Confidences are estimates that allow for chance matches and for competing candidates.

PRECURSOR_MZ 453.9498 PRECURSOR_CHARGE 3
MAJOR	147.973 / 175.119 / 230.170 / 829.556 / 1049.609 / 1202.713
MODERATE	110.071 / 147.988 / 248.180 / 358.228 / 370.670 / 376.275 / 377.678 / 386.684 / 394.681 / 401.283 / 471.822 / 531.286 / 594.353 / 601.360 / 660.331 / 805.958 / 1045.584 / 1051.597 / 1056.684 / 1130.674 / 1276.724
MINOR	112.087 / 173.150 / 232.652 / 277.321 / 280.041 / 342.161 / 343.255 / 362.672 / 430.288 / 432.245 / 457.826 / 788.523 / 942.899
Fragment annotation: y1+ +R (175.12), y4+ +LNE (531.29), y5+ +E (660.33), b1+ +[TMT6plex]-I (343.26), b3+ +K[TMT6plex]E (829.56), b4++ +L (471.82), b5+ +N (1056.68), imm(R-NH3) (112.09), cleaved tag (230.17)
Rank 1: [TMT6plex]-IK[TMT6plex]ELNER
Chance of being right: 0.65
Also possible: [TMT6plex]-LK[TMT6plex]EINER - 0.35
I/L variants: identical fragment masses.
Measured neutral mass: 1358.828 Da

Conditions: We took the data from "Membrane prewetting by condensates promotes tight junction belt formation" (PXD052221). Sample origin: Canis lupus familiaris. Digested with trypsin. Note that the instrument was Orbitrap Fusion Lumos.